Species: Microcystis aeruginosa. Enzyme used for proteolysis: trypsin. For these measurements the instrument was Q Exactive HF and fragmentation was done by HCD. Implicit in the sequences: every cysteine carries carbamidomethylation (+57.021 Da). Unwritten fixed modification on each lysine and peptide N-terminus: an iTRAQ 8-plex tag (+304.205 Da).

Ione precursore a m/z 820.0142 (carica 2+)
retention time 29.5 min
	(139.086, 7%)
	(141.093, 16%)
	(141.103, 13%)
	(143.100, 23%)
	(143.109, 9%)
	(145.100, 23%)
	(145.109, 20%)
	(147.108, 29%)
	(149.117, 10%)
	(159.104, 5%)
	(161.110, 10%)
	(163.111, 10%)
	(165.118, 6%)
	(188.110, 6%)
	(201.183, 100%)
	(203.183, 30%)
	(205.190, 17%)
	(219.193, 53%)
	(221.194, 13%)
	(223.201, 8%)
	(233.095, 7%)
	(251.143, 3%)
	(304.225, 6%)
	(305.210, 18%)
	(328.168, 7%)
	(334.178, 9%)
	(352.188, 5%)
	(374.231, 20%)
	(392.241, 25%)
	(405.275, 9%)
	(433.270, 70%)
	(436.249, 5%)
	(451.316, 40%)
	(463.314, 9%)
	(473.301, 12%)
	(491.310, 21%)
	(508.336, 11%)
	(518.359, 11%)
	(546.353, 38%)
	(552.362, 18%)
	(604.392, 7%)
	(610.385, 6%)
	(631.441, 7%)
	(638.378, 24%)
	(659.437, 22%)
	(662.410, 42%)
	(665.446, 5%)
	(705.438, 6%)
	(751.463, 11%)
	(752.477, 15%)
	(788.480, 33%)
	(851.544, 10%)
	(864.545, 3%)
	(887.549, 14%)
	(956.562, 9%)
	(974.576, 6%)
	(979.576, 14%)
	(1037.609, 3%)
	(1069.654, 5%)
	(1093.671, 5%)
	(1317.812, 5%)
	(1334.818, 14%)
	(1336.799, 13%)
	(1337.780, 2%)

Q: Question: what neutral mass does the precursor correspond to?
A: It comes to 1638.014 Da, via (m/z − 1.00728) × 2.

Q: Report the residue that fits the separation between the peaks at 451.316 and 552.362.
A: The gap equals 101.046 and corresponds to threonine (T), which has a residue mass of 101.048.

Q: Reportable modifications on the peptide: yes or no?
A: Modifications to report: none.

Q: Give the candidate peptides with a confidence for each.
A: QLIEVSLTK, near certain

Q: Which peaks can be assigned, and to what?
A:
433.270,b(1)+
451.316,y(1)+
546.353,b(2)+
788.480,b(4)+
659.437,b(3)+
305.210,cleaved tag
552.362,y(2)+
752.477,y(4)+
887.549,b(5)+
518.359,a(2)+
851.544,y(5)+
956.562,b(6)-H2O+
405.275,a(1)+
631.441,a(3)+
974.576,b(6)+
1093.671,y(7)+
665.446,y(3)+
1069.654,b(7)-H2O+

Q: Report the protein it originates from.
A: Small ribosomal subunit protein uS5 (rpsE, B0JHY7), residues 76 to 84.

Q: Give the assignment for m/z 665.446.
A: m/z 665.446 is due to y(3)+, that is, the last 3 residues (LTK), charge 1+.

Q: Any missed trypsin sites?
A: None.

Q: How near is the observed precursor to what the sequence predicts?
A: Against the calculated m/z of 820.0161, the error is -2.4 ppm.